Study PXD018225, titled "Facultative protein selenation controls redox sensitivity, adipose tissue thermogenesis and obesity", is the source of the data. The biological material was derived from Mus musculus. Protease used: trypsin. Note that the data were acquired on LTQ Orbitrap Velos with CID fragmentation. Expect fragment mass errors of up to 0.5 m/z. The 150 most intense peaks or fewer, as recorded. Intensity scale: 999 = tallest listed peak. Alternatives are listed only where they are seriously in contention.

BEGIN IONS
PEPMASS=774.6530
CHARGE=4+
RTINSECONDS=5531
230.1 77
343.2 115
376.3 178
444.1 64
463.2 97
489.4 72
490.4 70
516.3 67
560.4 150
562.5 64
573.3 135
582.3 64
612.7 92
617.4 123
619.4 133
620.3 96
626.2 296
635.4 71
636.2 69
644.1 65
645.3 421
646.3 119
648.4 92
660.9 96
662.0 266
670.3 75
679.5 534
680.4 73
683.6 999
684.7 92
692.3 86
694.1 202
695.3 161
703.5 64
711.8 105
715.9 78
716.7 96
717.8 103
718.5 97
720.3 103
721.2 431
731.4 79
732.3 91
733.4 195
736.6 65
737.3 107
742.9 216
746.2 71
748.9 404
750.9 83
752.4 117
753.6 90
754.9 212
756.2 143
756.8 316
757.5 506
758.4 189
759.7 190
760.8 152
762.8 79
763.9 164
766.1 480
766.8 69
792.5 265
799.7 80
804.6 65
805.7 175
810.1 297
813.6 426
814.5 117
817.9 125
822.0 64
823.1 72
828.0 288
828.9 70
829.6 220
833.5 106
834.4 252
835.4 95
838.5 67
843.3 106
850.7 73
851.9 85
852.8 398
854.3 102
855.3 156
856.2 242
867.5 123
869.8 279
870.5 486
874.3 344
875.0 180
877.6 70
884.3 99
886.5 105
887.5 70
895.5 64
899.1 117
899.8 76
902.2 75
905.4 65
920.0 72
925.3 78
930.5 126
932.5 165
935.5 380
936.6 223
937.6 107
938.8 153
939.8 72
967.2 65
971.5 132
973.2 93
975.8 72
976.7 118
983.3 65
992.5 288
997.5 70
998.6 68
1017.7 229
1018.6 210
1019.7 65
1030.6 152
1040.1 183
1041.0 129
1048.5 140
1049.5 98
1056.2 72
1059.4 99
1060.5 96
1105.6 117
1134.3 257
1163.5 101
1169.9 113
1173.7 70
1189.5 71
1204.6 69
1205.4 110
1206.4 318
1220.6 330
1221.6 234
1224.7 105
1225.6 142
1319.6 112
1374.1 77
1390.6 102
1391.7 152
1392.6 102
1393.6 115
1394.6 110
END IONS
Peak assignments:
y(10) 2+ 582.3
b(10) 2+ 635.4
b(4) 645.3
y(12) 2+ 679.5
b(17) 3+ 683.6
b(18) 3+ 721.2
y(6) 733.4
b(12) 2+ or y(20) 3+ 756.8
y(14) 2+ 792.5
b(13) 2+ 813.6
b(6) 829.6
y(7) 834.4
y(7) 13C 835.4
b(7) 886.5
b(7) 13C 887.5
y(8) 935.5
y(8) 13C 936.6
b(15) 2+ 938.8
b(16) 2+ 967.2
y(17) 2+ 971.5
b(8) 1017.7
y(18) 2+ 1040.1
y(9) 1048.5
y(9) 13C 1049.5
y(19) 2+ 1105.6
y(20) 2+ 1134.3
y(10) 1163.5
y(21) 2+ 1169.9
y(11) 1220.6
y(11) 13C 1221.6
b(21) 2+ 1225.6
Assignment: [TMT6plex]-MGQVLAGMHDQDLIHGDLTTSNMLLR [99%]
Modifications: a TMT 6/10/11-plex tag on the N-terminus
Formula: C128[13C]4H220N37[15N]O41S3
Calculated monoisotopic mass: 3094.5565 Da
Error: +8.5 ppm
Bonds covered: 17 of 25
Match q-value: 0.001
Observed mass: 3094.583 Da